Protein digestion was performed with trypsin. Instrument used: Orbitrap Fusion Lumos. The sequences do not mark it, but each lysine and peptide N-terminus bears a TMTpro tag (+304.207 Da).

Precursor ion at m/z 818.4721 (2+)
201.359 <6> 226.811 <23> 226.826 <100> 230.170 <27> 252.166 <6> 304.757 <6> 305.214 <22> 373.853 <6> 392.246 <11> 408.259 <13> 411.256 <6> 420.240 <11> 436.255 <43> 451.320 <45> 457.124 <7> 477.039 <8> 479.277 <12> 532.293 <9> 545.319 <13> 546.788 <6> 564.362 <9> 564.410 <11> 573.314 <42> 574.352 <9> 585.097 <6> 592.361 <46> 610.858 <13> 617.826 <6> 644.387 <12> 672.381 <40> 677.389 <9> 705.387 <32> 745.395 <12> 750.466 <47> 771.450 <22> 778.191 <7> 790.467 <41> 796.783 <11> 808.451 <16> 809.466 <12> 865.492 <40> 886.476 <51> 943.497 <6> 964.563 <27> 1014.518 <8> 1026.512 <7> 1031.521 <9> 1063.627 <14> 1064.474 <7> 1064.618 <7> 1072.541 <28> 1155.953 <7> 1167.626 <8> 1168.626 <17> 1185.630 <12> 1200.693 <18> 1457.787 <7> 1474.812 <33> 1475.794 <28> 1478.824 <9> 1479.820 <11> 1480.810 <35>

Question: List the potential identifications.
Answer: MHVVDGEIK
ID confidence: very high

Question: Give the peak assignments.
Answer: 886.476 [b5], 750.466 [y4], 451.320 [y1], 436.255 [b1], 573.314 [b2], 865.492 [y5], 672.381 [b3], 1072.541 [b7], 964.563 [y6], 305.214 [whole tag], 771.450 [b4], 1200.693 [y8], 1063.627 [y7], 545.319 [a2], 408.259 [a1], 1185.630 [b8], 809.466 [prec-H2O++], 644.387 [a3], 564.410 [y2], 943.497 [b6]

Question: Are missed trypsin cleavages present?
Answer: No, none.